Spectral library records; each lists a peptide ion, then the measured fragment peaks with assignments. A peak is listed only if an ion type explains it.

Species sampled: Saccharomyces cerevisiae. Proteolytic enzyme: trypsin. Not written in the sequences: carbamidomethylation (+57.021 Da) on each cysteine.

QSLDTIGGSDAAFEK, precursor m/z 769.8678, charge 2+
1538.734  100% = parent
1410.673  4% = y14
994.483  10% = y10
881.397  62% = y9
824.377  15% = y8
767.349  6% = y7
680.322  4% = y6
658.340  10% = b6
641.316  8% = b6-NH3
640.326  8% = b6-H2O
630.346  4% = a6
565.301  7% = y5
545.255  12% = b5
528.228  17% = b5-NH3
527.241  5% = b5-H2O
494.259  5% = y4
444.207  7% = b4
427.180  4% = b4-NH3
426.199  4% = b4-H2O
423.227  5% = y3
329.181  8% = b3
312.155  9% = b3-NH3
311.170  4% = b3-H2O
ID confidence: 99%

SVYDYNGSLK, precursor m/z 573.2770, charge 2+
959.447  100% = y8
796.381  42% = y7
681.356  45% = y6
518.291  9% = y5
404.253  7% = y4
350.170  6% = b3
332.164  3% = b3-H2O
279.096  10% = YD internal
ID confidence: 99%